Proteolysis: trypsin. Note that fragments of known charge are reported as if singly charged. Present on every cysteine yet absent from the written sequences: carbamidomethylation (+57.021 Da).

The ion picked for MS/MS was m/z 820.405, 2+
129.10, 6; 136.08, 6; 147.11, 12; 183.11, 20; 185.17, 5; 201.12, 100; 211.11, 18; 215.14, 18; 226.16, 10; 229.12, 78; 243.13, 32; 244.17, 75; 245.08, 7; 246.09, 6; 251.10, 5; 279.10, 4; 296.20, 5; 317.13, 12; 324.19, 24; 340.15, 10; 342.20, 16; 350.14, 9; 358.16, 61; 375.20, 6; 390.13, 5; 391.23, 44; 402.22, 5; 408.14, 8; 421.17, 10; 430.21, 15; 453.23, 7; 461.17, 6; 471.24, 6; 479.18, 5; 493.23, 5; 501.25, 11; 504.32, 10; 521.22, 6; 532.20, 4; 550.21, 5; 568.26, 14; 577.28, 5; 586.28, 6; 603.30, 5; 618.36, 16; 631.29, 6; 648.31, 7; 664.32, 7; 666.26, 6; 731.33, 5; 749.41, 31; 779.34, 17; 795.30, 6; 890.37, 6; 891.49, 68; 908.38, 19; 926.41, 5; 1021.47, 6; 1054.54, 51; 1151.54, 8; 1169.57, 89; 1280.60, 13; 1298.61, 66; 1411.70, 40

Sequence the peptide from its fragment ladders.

For precursor m/z 820.405 and charge 2+: neutral mass 1638.795 Da.

y series, read from the C-terminus, beginning at water plus a proton (19.018):
y1 147.11: +128.09 = K
y2 244.17: +97.06 = P
y3 391.23: +147.06 = F
y4 504.32: +113.09 = L/I
y5 618.36: +114.04 = N
y6 749.41: +131.05 = M
y8 891.49: +142.08 = possibly A + A
y9 1054.54: +163.05 = Y
y10 1169.57: +115.03 = D
y11 1298.61: +129.04 = E
y12 1411.70: +113.09 = L/I
Remaining mass between the last y ion and MH+: 228.10 = a gap that may be D + L/I, or E + V, or M + P, or N + N (this step gives no order)

The b-ion series, read from the N-terminus, with a start of 1.007 (one proton):
b2 229.12: +228.11 = a gap that may be D + L/I, or E + V, or M + P (this step gives no order)
b3 342.20: +113.08 = L/I
b4 471.24: +129.04 = E
b5 586.28: +115.04 = D

These singly charged ions give only part of the sequence: [228.11 Da]LEDY[142.08 Da]MNLFPK. L = Leu or Ile.

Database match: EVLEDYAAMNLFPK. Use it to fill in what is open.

228.11 Da is EV, whose residues add up to 228.111.
142.08 Da is AA, whose residues add up to 142.074.
Peptide mass: 1638.796 Da (calculated).

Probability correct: 0.99
Peak labels: 129.10 is y(1)-H2O; 136.08 is Imm-Y; 147.11 is y(1); 201.12 is a(2); 211.11 is b(2)-H2O; 215.14 is LE-CO internal; 226.16 is y(2)-H2O; 229.12 is b(2); 243.13 is LE internal; 244.17 is y(2); 245.08 is ED internal; 246.09 is MN internal; 251.10 is DY-CO internal; 279.10 is DY internal; 317.13 is AMN internal; 324.19 is b(3)-H2O; 340.15 is LED-H2O internal; 342.20 is b(3); 350.14 is DYA internal; 358.16 is LED internal; 375.20 is NLF internal; 391.23 is y(3); 408.14 is EDY internal; 421.17 is DYAA internal; 430.21 is AMNL internal; 453.23 is b(4)-H2O; 471.24 is b(4); 479.18 is EDYA internal; 504.32 is y(4); 521.22 is LEDY internal; 568.26 is b(5)-H2O; 586.28 is b(5); 618.36 is y(5); 731.33 is b(6)-H2O; 749.41 is y(6); 891.49 is y(8); 1054.54 is y(9); 1169.57 is y(10); 1280.60 is y(11)-H2O; 1298.61 is y(11); 1411.70 is y(12)